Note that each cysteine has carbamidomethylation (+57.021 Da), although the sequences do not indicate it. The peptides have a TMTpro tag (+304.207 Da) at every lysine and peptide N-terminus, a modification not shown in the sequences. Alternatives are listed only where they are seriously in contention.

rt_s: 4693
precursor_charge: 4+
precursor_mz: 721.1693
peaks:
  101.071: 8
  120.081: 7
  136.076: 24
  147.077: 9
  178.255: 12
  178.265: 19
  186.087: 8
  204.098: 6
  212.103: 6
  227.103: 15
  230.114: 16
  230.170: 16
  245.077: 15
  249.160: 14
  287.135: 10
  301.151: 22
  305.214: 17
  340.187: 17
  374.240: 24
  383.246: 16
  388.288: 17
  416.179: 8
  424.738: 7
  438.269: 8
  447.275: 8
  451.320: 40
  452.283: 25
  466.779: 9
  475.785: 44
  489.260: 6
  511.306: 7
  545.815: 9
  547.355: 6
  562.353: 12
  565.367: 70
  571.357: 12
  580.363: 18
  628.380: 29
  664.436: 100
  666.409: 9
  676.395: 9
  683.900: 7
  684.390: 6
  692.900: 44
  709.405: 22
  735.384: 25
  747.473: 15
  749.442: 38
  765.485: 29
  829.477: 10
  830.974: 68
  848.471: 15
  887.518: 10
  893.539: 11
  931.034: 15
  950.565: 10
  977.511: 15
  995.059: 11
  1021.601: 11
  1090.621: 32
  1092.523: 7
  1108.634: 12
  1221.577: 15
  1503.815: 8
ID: FLVTQGASIYIENKEEK (0.99)
Modifications: only the fixed ones | Precursor error: +2.2 ppm | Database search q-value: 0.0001 | Protein: 26S proteasome non-ATPase regulatory subunit 10 (Psmd10, Q9Z2X2) | Residues: 190-206 | Species: Mus musculus | Residues whose order the peaks leave open: none
Peak labels: 451.320 -> y_1, 580.363 -> y_2, 709.405 -> y_3, 571.357 -> y_4^2+, 628.380 -> y_5^2+, 692.900 -> y_6^2+, 749.442 -> y_7^2+, 830.974 -> y_8^2+, 887.518 -> y_9^2+, 931.034 -> y_10^2+, 995.059 -> y_12^2+, 452.283 -> b_1, 565.367 -> b_2, 664.436 -> b_3, 765.485 -> b_4, 893.539 -> b_5, 950.565 -> b_6, 1021.601 -> b_7, 1108.634 -> b_8, 562.353 -> y_2-H2O, 683.900 -> y_6-H2O^2+, 684.390 -> y_6-NH3^2+, 547.355 -> b_2-H2O, 747.473 -> b_4-H2O, 1090.621 -> b_8-H2O, 186.087 -> internal-QG, 212.103 -> internal-TQ-H2O, 230.114 -> internal-TQ, 287.135 -> internal-TQG, 676.395 -> internal-ENK, 101.071 -> Q immonium, 120.081 -> F immonium, 136.076 -> Y immonium, 305.214 -> whole tag

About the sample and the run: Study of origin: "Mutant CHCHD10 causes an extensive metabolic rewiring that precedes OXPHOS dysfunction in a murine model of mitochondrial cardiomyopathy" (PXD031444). Species: Mus musculus. Sample details: material: heart. Cleavage enzyme: trypsin. Instrument: Orbitrap Fusion Lumos (fragmentation by HCD).